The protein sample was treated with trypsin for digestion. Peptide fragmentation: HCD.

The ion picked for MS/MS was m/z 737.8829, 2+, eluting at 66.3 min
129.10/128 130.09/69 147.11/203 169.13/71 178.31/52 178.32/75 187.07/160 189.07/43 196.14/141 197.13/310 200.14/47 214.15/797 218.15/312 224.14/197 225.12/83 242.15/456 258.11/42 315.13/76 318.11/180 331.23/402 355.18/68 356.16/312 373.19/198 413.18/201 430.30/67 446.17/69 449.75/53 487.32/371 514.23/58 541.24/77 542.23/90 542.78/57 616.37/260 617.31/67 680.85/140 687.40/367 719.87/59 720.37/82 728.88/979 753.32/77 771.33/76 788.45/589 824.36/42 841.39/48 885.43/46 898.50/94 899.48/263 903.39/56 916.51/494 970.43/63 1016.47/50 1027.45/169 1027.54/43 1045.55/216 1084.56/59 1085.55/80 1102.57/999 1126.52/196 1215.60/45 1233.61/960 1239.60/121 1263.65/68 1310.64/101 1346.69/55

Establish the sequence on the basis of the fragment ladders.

Neutral precursor mass: 1473.751 Da, from m/z 737.8829 at charge 2+.

y-ion series, C-terminus onward, starting at 19.018 (water plus a proton):
y1 147.11: +128.09 = K
y2 218.15: +71.04 = A
y3 331.23: +113.08 = L/I
y4 430.30: +99.07 = V
y5 487.32: +57.02 = G
y6 616.37: +129.05 = E
y7 687.40: +71.03 = A
y8 788.45: +101.05 = T
y9 916.51: +128.06 = Q
y10 1045.55: +129.04 = E
y11 1102.57: +57.02 = G
y12 1233.61: +131.04 = M
y13 1346.69: +113.08 = L/I
From the last y ion up to MH+: 128.07 = Q

Take a proton (1.007) as the start and read the b series from the N-terminus:
b2 242.15: +241.14 = a mass that would fit L/I + Q
b3 373.19: +131.04 = M

Peptide: QLMGEQTAEGVLAK | calculated mass: 1473.750 Da. Telling L from I takes more than these masses.

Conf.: 0.99
Peak annotations: 1102.57 y11+ | 728.88 precursor-H2O++ | 1233.61 y12+ | 214.15 a2+ | 788.45 y8+ | 916.51 y9+ | 242.15 b2+ | 331.23 y3+ | 487.32 y5+ | 687.40 y7+ | 218.15 y2+ | 356.16 b3-NH3+ | 899.48 y9-NH3+ | 616.37 y6+ | 1045.55 y10+ | 147.11 y1+ | 413.18 b4-NH3+ | 373.19 b3+ | 224.14 b2-H2O+ | 1126.52 b11-H2O+ | 318.11 int MGE | 1027.45 b10-H2O+ | 187.07 int GE | 129.10 y1-H2O+ | 1239.60 b12-H2O+ | 1310.64 b13-H2O+ | 898.50 y9-H2O+ | 542.23 b5-NH3+ | 225.12 b2-NH3+ | 1085.55 y11-NH3+ | 541.24 b5-H2O+ | 771.33 b7-NH3+ | 315.13 int GEQ | 446.17 int MGEQ | 130.09 y1-NH3+ | 355.18 b3-H2O+ | 617.31 y12++ | 430.30 y4+ | 970.43 b9-H2O+ | 1084.56 y11-H2O+ | 542.78 y11-H2O++ | 1346.69 y13+ | 449.75 y9-H2O++ | 841.39 b8-H2O+ | 200.14 y2-H2O+ | 1215.60 y12-H2O+ | 189.07 int MG | 1027.54 y10-H2O+ | 258.11 int EQ